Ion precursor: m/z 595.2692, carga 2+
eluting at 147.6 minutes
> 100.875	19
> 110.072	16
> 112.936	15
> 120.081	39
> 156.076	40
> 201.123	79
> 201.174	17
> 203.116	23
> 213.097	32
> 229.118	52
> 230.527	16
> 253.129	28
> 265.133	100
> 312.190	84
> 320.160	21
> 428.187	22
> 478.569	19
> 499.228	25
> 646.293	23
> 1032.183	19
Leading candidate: DLEWFASQGH, 99%
Modified residues: none | Calculated monoisotopic mass: 1188.5200 Da | Error: +3.2 ppm | Share of listed intensity explained: 48% | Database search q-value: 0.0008 | Precursor neutral mass: 1188.524 Da | Residues the ladder does not order: D1-L2, E3-W4, S7-Q8
Peak labels: 110.07 (imm(H)) | 120.08 (imm(F)) | 156.08 (y1) | 201.12 (a2) | 213.10 (y2) | 229.12 (b2) | 428.19 (y4) | 499.23 (y5) | 646.29 (y6)

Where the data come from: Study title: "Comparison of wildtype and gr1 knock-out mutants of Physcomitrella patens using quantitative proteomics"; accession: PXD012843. Derived from Physcomitrium patens. Sample conditions: material: protonema; treatment: high light; time: 1 h; mixed genotypes: wild type background (plastid roGFP2 sensor line) and gr1 knockout. The protease here was trypsin. Fragment spectra were generated by HCD and measured on Q Exactive.